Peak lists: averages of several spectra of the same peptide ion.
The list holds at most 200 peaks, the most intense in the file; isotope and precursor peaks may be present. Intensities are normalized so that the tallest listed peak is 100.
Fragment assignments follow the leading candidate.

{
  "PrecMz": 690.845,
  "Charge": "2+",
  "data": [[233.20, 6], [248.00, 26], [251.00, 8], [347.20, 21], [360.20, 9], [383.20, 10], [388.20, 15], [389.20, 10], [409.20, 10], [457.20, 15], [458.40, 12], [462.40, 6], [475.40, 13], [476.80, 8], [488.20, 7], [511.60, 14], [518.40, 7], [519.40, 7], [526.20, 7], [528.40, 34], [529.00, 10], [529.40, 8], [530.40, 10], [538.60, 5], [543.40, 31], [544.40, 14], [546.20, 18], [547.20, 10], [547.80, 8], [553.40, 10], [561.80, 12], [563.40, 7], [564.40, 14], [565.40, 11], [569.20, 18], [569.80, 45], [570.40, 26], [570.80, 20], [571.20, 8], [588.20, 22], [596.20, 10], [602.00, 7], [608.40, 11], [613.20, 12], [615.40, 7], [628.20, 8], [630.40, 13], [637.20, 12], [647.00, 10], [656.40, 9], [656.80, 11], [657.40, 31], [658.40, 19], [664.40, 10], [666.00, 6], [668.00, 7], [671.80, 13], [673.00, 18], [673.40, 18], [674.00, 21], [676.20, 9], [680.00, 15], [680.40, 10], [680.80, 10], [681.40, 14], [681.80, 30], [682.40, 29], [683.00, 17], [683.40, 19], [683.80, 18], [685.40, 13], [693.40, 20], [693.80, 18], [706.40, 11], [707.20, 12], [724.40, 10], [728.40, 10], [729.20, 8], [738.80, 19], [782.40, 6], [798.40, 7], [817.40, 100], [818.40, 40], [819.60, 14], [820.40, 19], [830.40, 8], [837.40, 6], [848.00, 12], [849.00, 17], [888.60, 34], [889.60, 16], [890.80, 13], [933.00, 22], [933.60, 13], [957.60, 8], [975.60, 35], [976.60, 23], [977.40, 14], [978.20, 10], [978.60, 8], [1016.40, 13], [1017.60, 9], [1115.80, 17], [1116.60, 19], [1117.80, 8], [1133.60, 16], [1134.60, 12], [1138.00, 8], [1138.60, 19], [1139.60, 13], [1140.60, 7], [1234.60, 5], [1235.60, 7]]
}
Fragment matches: y3+ +VTK = 347.20; y5+ +PV = 543.40; y6+ +N = 657.40; y7+ +C(cam) = 817.40; y7++ = 409.20; y8+ +A = 888.60; y9+ +S = 975.60; y9++ = 488.20; y10+ +Y = 1138.60; y10++ = 569.80; b5+ = 564.40; b6+ +C(cam) = 724.40; b10+ = 1133.60; y9-H2O+ = 957.60; b3-H2O+ = 388.20; b5-H2O+ = 546.20; b7-H2O+ = 820.40; parent-H2O++ = 681.80; y5+ isotope = 544.40; y7+ isotope = 818.40; y8+ isotope = 889.60; y9+ isotope = 976.60; b10+ isotope = 1134.60; y10+ isotope = 1139.60
Proposed peptide: ELYSAC(cam)NPVVTK [almost certain]
Theoretical neutral mass: 1379.6755 Da
Explained intensity: 35%
Bond coverage: 8 of 11
Order not fixed by the main ion series: E1-L2, P8-V9, T11-K12

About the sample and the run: The sample comes from Danio rerio. Fragmentation was done with CID. Expect fragment mass errors of up to 0.5 m/z.